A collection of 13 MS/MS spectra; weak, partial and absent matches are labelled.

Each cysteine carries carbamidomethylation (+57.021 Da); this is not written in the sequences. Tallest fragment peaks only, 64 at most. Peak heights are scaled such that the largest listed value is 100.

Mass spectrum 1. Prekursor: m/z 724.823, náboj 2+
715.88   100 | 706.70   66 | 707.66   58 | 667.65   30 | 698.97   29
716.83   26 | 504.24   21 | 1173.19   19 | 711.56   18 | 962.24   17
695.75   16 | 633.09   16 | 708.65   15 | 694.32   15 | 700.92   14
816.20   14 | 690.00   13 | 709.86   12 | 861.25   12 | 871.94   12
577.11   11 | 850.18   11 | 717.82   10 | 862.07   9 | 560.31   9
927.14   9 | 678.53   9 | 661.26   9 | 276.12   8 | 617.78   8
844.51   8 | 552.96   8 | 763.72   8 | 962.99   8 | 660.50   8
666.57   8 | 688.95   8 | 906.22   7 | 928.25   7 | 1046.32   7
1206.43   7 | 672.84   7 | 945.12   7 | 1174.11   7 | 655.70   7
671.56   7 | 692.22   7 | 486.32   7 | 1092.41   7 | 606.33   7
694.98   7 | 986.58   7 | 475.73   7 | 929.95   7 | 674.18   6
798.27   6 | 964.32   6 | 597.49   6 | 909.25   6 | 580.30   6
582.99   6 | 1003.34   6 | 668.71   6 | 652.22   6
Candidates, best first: {"GGQDETEVEEVEK": 0.95}
Species: Ceratopteris richardii; Measured neutral mass: 1447.631 Da
Ions assigned:
715.88   100 parent-H2O++ | 706.70   66 none | 707.66   58 none | 667.65   30 y11++ | 698.97   29 b7-H2O+
716.83   26 none | 504.24   21 y4+ | 1173.19   19 b11+ | 711.56   18 none | 962.24   17 y8+
695.75   16 none | 633.09   16 y5+ | 708.65   15 none | 694.32   15 none | 700.92   14 none
816.20   14 b8+ | 690.00   13 none | 709.86   12 none | 861.25   12 y7+ | 871.94   12 none
577.11   11 none | 850.18   11 none | 717.82   10 none | 862.07   9 none | 560.31   9 none
927.14   9 b9-H2O+ | 678.53   9 none | 661.26   9 none | 276.12   8 y2+ | 617.78   8 none
844.51   8 none | 552.96   8 none | 763.72   8 none | 962.99   8 none | 660.50   8 none
666.57   8 none | 688.95   8 none | 906.22   7 none | 928.25   7 none | 1046.32   7 a10+
1206.43   7 y10+ | 672.84   7 none | 945.12   7 b9+ | 1174.11   7 b11+ isotope | 655.70   7 none
671.56   7 none | 692.22   7 none | 486.32   7 none | 1092.41   7 none | 606.33   7 none
694.98   7 none | 986.58   7 none | 475.73   7 none | 929.95   7 none | 674.18   6 none
798.27   6 b8-H2O+ | 964.32   6 none | 597.49   6 none | 909.25   6 none | 580.30   6 none
582.99   6 none | 1003.34   6 none | 668.71   6 none | 652.22   6 none

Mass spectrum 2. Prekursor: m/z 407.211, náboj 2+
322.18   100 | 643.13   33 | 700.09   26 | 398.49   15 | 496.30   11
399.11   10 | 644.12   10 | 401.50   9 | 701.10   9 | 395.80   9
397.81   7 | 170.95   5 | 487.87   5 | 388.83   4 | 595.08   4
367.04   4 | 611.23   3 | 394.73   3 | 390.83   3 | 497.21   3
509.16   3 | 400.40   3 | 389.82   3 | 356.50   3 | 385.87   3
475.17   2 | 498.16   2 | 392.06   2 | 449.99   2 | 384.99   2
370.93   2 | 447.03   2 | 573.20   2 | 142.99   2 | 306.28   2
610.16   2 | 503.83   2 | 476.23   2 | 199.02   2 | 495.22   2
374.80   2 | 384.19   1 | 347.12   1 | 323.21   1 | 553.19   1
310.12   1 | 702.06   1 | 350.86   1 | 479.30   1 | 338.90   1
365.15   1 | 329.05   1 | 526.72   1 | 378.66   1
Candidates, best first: {"LGFEGYK": 0.75}
Measured neutral mass: 812.407 Da
Ions assigned:
322.18   100 y5++ | 643.13   33 y5+ | 700.09   26 y6+ | 398.49   15 none | 496.30   11 y4+
399.11   10 parent-NH3++ | 644.12   10 y5+ isotope | 401.50   9 none | 701.10   9 y6+ isotope | 395.80   9 none
397.81   7 none | 170.95   5 b2+ | 487.87   5 none | 388.83   4 none | 595.08   4 none
367.04   4 y3+ | 611.23   3 none | 394.73   3 none | 390.83   3 none | 497.21   3 y4+ isotope
509.16   3 none | 400.40   3 none | 389.82   3 none | 356.50   3 none | 385.87   3 none
475.17   2 none | 498.16   2 none | 392.06   2 none | 449.99   2 none | 384.99   2 none
370.93   2 none | 447.03   2 none | 573.20   2 none | 142.99   2 none | 306.28   2 none
610.16   2 none | 503.83   2 none | 476.23   2 none | 199.02   2 none | 495.22   2 none
374.80   2 none | 384.19   1 none | 347.12   1 none | 323.21   1 none | 553.19   1 none
310.12   1 none | 702.06   1 none | 350.86   1 none | 479.30   1 none | 338.90   1 none
365.15   1 none | 329.05   1 none | 526.72   1 none | 378.66   1 none

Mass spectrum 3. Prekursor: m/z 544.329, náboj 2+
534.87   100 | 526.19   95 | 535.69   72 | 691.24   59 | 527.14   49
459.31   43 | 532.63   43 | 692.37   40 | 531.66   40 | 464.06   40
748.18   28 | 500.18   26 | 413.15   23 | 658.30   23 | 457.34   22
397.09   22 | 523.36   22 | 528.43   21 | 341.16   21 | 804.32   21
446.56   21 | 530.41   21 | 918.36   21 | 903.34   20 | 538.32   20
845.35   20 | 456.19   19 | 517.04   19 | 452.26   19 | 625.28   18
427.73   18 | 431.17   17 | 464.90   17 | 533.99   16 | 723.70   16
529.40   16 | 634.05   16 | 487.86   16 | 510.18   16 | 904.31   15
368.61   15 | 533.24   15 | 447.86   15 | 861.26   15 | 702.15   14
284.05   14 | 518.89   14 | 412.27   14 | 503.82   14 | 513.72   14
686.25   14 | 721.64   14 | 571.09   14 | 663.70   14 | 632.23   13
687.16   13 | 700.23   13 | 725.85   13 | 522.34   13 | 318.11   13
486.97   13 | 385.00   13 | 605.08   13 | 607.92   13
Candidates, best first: {"VALIGFPSVGK": 0.40}
Measured neutral mass: 1086.643 Da
Ions assigned:
534.87   100 parent-H2O++ | 526.19   95 none | 535.69   72 none | 691.24   59 y7+ | 527.14   49 none
459.31   43 y9++ | 532.63   43 none | 692.37   40 none | 531.66   40 none | 464.06   40 none
748.18   28 none | 500.18   26 none | 413.15   23 none | 658.30   23 none | 457.34   22 none
397.09   22 b4+ | 523.36   22 none | 528.43   21 none | 341.16   21 none | 804.32   21 y8+
446.56   21 none | 530.41   21 none | 918.36   21 none | 903.34   20 none | 538.32   20 none
845.35   20 none | 456.19   19 none | 517.04   19 none | 452.26   19 none | 625.28   18 none
427.73   18 none | 431.17   17 none | 464.90   17 none | 533.99   16 none | 723.70   16 none
529.40   16 none | 634.05   16 y6+ | 487.86   16 none | 510.18   16 none | 904.31   15 none
368.61   15 none | 533.24   15 none | 447.86   15 none | 861.26   15 none | 702.15   14 none
284.05   14 b3+ | 518.89   14 none | 412.27   14 none | 503.82   14 none | 513.72   14 none
686.25   14 none | 721.64   14 none | 571.09   14 none | 663.70   14 none | 632.23   13 none
687.16   13 none | 700.23   13 none | 725.85   13 none | 522.34   13 none | 318.11   13 none
486.97   13 none | 385.00   13 none | 605.08   13 none | 607.92   13 none

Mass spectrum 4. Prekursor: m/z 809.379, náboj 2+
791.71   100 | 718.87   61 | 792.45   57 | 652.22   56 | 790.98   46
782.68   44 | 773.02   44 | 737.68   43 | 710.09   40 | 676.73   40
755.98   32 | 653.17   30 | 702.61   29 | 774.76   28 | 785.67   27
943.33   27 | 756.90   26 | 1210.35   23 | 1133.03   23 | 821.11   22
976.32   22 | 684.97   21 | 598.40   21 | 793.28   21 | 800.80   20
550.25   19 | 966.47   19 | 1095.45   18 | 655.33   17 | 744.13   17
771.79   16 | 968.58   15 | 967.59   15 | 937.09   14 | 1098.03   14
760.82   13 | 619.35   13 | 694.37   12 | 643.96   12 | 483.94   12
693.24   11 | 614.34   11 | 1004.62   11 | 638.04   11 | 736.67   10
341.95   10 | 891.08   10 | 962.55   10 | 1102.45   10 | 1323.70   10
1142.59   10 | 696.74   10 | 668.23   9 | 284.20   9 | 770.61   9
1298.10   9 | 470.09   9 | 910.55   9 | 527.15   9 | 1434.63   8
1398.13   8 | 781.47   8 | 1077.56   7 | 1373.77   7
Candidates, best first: {"[-17.0265]-QAPENEPITQDQHK": 0.80}
Measured neutral mass: 1616.743 Da
Ions assigned:
791.71   100 none | 718.87   61 none | 792.45   57 none | 652.22   56 b6+ | 790.98   46 none
782.68   44 none | 773.02   44 none | 737.68   43 none | 710.09   40 none | 676.73   40 none
755.98   32 none | 653.17   30 b6+ isotope | 702.61   29 none | 774.76   28 none | 785.67   27 none
943.33   27 none | 756.90   26 none | 1210.35   23 none | 1133.03   23 none | 821.11   22 none
976.32   22 none | 684.97   21 none | 598.40   21 none | 793.28   21 none | 800.80   20 none
550.25   19 none | 966.47   19 y8+ | 1095.45   18 y9+ | 655.33   17 y5+ | 744.13   17 none
771.79   16 none | 968.58   15 none | 967.59   15 y8+ isotope | 937.09   14 none | 1098.03   14 none
760.82   13 none | 619.35   13 none | 694.37   12 none | 643.96   12 none | 483.94   12 y8++
693.24   11 none | 614.34   11 none | 1004.62   11 none | 638.04   11 none | 736.67   10 none
341.95   10 none | 891.08   10 none | 962.55   10 none | 1102.45   10 none | 1323.70   10 none
1142.59   10 none | 696.74   10 none | 668.23   9 none | 284.20   9 y2+ | 770.61   9 none
1298.10   9 none | 470.09   9 none | 910.55   9 none | 527.15   9 y4+ | 1434.63   8 none
1398.13   8 none | 781.47   8 none | 1077.56   7 y9-H2O+ | 1373.77   7 none

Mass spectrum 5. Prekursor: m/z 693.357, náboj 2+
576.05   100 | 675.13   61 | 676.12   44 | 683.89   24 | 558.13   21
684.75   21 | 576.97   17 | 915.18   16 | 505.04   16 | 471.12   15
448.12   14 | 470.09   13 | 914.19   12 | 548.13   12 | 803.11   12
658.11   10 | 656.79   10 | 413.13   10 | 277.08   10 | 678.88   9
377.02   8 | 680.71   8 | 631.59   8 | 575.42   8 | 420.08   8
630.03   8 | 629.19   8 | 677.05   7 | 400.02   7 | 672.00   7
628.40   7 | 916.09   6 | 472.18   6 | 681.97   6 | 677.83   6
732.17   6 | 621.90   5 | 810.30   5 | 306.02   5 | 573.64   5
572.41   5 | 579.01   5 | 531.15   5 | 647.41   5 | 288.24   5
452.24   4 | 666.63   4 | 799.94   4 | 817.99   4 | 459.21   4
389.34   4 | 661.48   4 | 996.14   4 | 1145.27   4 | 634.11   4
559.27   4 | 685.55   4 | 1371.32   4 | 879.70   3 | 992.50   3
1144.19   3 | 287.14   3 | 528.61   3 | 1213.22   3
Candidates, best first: unassigned
Measured neutral mass: 1384.699 Da

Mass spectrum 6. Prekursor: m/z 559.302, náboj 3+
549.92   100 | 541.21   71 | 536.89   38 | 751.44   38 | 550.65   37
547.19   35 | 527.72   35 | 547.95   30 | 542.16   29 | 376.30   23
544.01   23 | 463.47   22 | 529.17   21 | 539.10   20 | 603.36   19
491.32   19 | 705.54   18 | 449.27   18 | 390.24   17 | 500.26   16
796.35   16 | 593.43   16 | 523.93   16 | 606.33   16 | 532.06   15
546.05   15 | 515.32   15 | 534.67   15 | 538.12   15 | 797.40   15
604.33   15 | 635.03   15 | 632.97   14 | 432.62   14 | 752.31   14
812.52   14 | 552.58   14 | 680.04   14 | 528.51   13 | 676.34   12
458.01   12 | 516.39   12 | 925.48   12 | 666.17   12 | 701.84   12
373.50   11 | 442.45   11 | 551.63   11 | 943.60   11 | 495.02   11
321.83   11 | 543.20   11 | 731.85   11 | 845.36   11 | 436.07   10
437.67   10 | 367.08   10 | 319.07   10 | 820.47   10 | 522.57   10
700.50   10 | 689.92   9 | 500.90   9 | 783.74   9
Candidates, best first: {"KPAEDGTLIFLTAGDK": 0.90}
Species: Ceratopteris richardii; Measured neutral mass: 1674.884 Da
Ions assigned:
549.92   100 none | 541.21   71 b5+ | 536.89   38 b10++ | 751.44   38 y7+ | 550.65   37 none
547.19   35 none | 527.72   35 b10-H2O++ | 547.95   30 none | 542.16   29 b5+ isotope | 376.30   23 none
544.01   23 none | 463.47   22 b9++ | 529.17   21 none | 539.10   20 none | 603.36   19 none
491.32   19 y5+ | 705.54   18 none | 449.27   18 none | 390.24   17 y4+ | 500.26   16 none
796.35   16 none | 593.43   16 b11++ | 523.93   16 none | 606.33   16 none | 532.06   15 none
546.05   15 none | 515.32   15 none | 534.67   15 none | 538.12   15 none | 797.40   15 none
604.33   15 none | 635.03   15 none | 632.97   14 none | 432.62   14 none | 752.31   14 y7+ isotope
812.52   14 b8+ | 552.58   14 none | 680.04   14 none | 528.51   13 none | 676.34   12 none
458.01   12 none | 516.39   12 none | 925.48   12 b9+ | 666.17   12 none | 701.84   12 none
373.50   11 none | 442.45   11 none | 551.63   11 none | 943.60   11 none | 495.02   11 none
321.83   11 none | 543.20   11 none | 731.85   11 none | 845.36   11 none | 436.07   10 none
437.67   10 none | 367.08   10 none | 319.07   10 y3+ | 820.47   10 none | 522.57   10 none
700.50   10 none | 689.92   9 none | 500.90   9 none | 783.74   9 none

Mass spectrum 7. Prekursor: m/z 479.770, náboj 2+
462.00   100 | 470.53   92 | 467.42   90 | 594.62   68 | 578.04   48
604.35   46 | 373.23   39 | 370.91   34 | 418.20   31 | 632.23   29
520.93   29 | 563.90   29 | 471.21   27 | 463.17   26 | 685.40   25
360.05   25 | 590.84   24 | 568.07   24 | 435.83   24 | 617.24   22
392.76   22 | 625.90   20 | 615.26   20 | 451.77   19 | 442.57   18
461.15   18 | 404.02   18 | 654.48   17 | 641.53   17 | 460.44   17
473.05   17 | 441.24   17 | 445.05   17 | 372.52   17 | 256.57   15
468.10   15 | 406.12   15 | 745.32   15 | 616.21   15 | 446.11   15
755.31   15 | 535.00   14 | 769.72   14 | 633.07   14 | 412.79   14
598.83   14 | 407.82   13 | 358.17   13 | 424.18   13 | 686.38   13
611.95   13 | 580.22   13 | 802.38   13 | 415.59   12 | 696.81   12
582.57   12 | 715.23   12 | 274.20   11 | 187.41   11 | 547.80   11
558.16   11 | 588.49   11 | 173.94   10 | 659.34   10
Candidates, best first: unassigned
Measured neutral mass: 957.525 Da

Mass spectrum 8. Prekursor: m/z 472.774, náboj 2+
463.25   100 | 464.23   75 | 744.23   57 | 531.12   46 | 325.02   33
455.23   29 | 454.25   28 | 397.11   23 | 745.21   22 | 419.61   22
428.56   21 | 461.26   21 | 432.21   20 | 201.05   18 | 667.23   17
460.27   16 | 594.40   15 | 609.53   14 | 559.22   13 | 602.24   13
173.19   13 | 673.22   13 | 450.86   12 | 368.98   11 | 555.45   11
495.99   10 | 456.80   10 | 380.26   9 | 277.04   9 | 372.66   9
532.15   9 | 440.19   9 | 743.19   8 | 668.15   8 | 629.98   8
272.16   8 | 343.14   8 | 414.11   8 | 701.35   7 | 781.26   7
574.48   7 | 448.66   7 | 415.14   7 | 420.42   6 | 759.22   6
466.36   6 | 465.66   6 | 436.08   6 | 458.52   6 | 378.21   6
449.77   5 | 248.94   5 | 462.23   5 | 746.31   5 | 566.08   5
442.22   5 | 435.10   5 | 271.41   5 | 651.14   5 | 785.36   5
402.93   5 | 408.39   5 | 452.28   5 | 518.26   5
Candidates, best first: {"SLAAAEALAK": 0.45}
Measured neutral mass: 943.533 Da
Ions assigned:
463.25   100 none | 464.23   75 none | 744.23   57 y8+ | 531.12   46 y5+ | 325.02   33 b4-H2O+
455.23   29 none | 454.25   28 none | 397.11   23 none | 745.21   22 y8+ isotope | 419.61   22 none
428.56   21 none | 461.26   21 none | 432.21   20 none | 201.05   18 b2+ | 667.23   17 none
460.27   16 none | 594.40   15 none | 609.53   14 none | 559.22   13 none | 602.24   13 y6+
173.19   13 a2+ | 673.22   13 y7+ | 450.86   12 none | 368.98   11 none | 555.45   11 none
495.99   10 none | 456.80   10 none | 380.26   9 none | 277.04   9 none | 372.66   9 y8++
532.15   9 y5+ isotope | 440.19   9 none | 743.19   8 none | 668.15   8 none | 629.98   8 none
272.16   8 b3+ | 343.14   8 b4+ | 414.11   8 b5+ | 701.35   7 none | 781.26   7 none
574.48   7 none | 448.66   7 none | 415.14   7 none | 420.42   6 none | 759.22   6 none
466.36   6 none | 465.66   6 none | 436.08   6 none | 458.52   6 none | 378.21   6 none
449.77   5 none | 248.94   5 none | 462.23   5 none | 746.31   5 none | 566.08   5 none
442.22   5 none | 435.10   5 none | 271.41   5 none | 651.14   5 none | 785.36   5 none
402.93   5 none | 408.39   5 none | 452.28   5 none | 518.26   5 none

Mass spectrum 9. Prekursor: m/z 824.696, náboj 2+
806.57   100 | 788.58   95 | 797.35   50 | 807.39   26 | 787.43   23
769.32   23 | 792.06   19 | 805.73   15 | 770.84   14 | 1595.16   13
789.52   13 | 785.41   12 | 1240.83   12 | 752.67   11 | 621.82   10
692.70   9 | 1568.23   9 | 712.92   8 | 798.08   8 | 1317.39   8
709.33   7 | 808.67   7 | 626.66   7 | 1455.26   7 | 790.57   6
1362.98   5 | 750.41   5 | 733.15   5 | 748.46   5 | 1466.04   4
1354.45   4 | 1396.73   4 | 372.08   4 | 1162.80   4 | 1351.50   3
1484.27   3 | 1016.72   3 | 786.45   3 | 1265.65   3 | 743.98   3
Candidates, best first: unassigned
Measured neutral mass: 1647.377 Da

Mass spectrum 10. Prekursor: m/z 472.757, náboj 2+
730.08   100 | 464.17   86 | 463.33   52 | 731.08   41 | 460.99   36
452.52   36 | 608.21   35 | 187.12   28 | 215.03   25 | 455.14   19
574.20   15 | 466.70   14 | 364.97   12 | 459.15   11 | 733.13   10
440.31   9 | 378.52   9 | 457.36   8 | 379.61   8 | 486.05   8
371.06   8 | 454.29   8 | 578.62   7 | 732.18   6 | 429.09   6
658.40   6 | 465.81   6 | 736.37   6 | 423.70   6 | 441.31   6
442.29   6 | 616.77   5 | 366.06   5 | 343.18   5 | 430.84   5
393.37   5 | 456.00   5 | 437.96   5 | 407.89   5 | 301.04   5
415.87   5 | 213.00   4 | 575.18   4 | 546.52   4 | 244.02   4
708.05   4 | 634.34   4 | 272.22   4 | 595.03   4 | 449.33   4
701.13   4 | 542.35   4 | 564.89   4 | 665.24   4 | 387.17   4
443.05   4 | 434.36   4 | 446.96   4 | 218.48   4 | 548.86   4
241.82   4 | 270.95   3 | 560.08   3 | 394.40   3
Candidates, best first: no peptide assigned
Measured neutral mass: 943.499 Da

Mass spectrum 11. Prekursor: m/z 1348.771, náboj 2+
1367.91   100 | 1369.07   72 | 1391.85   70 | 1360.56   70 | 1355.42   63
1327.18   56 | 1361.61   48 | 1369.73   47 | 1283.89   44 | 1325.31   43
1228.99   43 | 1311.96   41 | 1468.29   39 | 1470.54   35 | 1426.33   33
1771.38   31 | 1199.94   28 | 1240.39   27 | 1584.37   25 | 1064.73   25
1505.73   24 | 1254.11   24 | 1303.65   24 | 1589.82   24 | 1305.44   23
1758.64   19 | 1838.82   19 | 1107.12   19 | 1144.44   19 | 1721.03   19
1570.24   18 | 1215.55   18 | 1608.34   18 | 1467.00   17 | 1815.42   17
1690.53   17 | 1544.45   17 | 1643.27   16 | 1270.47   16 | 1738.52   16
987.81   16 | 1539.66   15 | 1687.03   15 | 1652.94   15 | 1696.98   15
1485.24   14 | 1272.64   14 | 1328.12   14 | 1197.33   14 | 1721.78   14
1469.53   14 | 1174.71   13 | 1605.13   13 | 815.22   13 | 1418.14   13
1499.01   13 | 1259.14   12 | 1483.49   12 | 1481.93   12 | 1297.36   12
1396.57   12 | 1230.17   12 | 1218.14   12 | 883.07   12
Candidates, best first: no reliable match
Measured neutral mass: 2695.527 Da

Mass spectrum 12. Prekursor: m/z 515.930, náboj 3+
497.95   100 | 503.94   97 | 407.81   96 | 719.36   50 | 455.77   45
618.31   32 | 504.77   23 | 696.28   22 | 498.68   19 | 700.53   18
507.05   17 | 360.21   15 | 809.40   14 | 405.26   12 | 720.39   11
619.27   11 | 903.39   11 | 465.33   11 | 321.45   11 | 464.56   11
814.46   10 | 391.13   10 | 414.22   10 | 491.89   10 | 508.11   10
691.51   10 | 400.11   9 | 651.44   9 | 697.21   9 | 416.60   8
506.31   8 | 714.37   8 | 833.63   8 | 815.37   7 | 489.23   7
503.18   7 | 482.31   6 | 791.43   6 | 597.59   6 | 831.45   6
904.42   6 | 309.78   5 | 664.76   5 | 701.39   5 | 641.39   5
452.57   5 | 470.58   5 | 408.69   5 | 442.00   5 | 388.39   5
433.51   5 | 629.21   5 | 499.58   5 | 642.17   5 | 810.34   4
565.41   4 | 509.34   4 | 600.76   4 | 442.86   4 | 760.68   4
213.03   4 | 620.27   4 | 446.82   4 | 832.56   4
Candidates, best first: {"EDRPTDITTELQK": 0.90}
Species: Ceratopteris richardii; Measured neutral mass: 1544.768 Da
Ions assigned:
497.95   100 b4+ | 503.94   97 none | 407.81   96 y7-H2O++ | 719.36   50 y6+ | 455.77   45 b8-H2O++
618.31   32 y5+ | 504.77   23 none | 696.28   22 b6-H2O+ | 498.68   19 none | 700.53   18 b12++
507.05   17 none | 360.21   15 y6++ | 809.40   14 b7-H2O+ | 405.26   12 b7-H2O++ | 720.39   11 y6+ isotope
619.27   11 y5+ isotope | 903.39   11 none | 465.33   11 none | 321.45   11 none | 464.56   11 b8++
814.46   10 none | 391.13   10 none | 414.22   10 b7++ | 491.89   10 none | 508.11   10 none
691.51   10 b12-H2O++ | 400.11   9 none | 651.44   9 y11++ | 697.21   9 b6-H2O+ isotope | 416.60   8 y7++
506.31   8 none | 714.37   8 b6+ | 833.63   8 none | 815.37   7 none | 489.23   7 none
503.18   7 none | 482.31   6 none | 791.43   6 none | 597.59   6 none | 831.45   6 none
904.42   6 none | 309.78   5 none | 664.76   5 none | 701.39   5 none | 641.39   5 none
452.57   5 none | 470.58   5 none | 408.69   5 none | 442.00   5 none | 388.39   5 y3+
433.51   5 none | 629.21   5 none | 499.58   5 none | 642.17   5 none | 810.34   4 none
565.41   4 none | 509.34   4 none | 600.76   4 none | 442.86   4 none | 760.68   4 none
213.03   4 none | 620.27   4 none | 446.82   4 none | 832.56   4 none

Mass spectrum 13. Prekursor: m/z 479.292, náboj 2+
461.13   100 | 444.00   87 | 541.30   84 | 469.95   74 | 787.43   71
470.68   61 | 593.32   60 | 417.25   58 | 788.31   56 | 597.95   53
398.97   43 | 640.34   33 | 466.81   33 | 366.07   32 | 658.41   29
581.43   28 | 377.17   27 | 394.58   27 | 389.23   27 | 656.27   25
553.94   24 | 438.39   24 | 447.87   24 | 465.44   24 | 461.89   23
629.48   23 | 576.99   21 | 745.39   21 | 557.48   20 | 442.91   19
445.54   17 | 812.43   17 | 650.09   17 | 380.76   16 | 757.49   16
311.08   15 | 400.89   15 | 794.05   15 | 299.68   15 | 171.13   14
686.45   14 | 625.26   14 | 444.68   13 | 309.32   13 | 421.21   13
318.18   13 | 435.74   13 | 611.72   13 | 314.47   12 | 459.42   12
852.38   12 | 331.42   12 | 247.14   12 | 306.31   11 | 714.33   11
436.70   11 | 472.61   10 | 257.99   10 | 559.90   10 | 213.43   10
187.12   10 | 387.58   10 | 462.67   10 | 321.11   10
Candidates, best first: {"VAFVPSIPK": 0.65}
Measured neutral mass: 956.569 Da
Ions assigned:
461.13   100 none | 444.00   87 none | 541.30   84 y5+ | 469.95   74 parent-H2O++ | 787.43   71 y7+
470.68   61 none | 593.32   60 none | 417.25   58 b4+ | 788.31   56 none | 597.95   53 none
398.97   43 none | 640.34   33 y6+ | 466.81   33 none | 366.07   32 none | 658.41   29 none
581.43   28 none | 377.17   27 none | 394.58   27 none | 389.23   27 none | 656.27   25 none
553.94   24 none | 438.39   24 none | 447.87   24 none | 465.44   24 none | 461.89   23 none
629.48   23 none | 576.99   21 none | 745.39   21 none | 557.48   20 none | 442.91   19 none
445.54   17 none | 812.43   17 none | 650.09   17 none | 380.76   16 none | 757.49   16 none
311.08   15 none | 400.89   15 none | 794.05   15 none | 299.68   15 none | 171.13   14 b2+
686.45   14 none | 625.26   14 none | 444.68   13 none | 309.32   13 none | 421.21   13 none
318.18   13 b3+ | 435.74   13 none | 611.72   13 none | 314.47   12 none | 459.42   12 none
852.38   12 none | 331.42   12 none | 247.14   12 none | 306.31   11 none | 714.33   11 b7+
436.70   11 none | 472.61   10 none | 257.99   10 none | 559.90   10 none | 213.43   10 none
187.12   10 none | 387.58   10 none | 462.67   10 none | 321.11   10 none

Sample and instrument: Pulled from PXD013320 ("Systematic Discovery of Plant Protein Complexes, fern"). Derived from Ceratopteris richardii. Proteolysis was carried out with trypsin. For these measurements the instrument was Orbitrap Fusion. MS2 resolution: low (0.5 m/z tolerance).